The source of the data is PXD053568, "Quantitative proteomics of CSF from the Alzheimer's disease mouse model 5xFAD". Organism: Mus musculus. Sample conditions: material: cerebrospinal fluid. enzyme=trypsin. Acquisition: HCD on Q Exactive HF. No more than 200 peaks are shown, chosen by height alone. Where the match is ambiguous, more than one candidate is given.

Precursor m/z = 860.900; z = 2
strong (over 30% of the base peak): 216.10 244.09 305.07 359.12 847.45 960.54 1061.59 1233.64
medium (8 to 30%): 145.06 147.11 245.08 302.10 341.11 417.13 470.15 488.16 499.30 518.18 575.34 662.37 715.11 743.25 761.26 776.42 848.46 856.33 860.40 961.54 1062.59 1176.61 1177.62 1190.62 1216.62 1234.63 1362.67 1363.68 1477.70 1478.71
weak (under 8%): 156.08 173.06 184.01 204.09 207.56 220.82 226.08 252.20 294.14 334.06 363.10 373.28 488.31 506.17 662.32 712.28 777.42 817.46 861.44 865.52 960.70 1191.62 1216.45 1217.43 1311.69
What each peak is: 145.06 (a(1)), 147.11 (y(1)), 173.06 (b(1)), 216.10 (a(2)), 226.08 (b(2)-H2O), 244.09 (b(2)), 245.08 (int DE), 302.10 (int DEG), 341.11 (b(3)-H2O), 359.12 (b(3)), 373.28 (y(3)), 417.13 (int DEGD), 470.15 (b(4)-H2O), 488.16 (b(4)), 488.31 (y(4)), 575.34 (y(5)), 662.37 (y(6)), 743.25 (b(7)-H2O), 761.26 (b(7)), 776.42 (y(7)), 777.42 (y(7) 13C), 847.45 (y(8)), 848.46 (y(8) 13C), 856.33 (b(8)-H2O), 960.54 (y(9)), 961.54 (y(9) 13C), 1061.59 (y(10)), 1062.59 (y(10) 13C), 1176.61 (y(11)), 1177.62 (y(11) 13C), 1216.62 (y(12)-NH3), 1233.64 (y(12)), 1234.63 (y(12) 13C), 1362.67 (y(13)), 1363.68 (y(13) 13C), 1477.70 (y(14)), 1478.71 (y(14) 13C)
Peptide call: [+57.0215]-DADEGDTLANSSDLLK
Posterior probability: 0.80
Not ruled out: D[+57.0215]ADEGDTLANSSDLLK, probability 0.10
From protein: Proenkephalin-A (Penk, P22005); Organism: Mus musculus; Observed mass: 1719.785 Da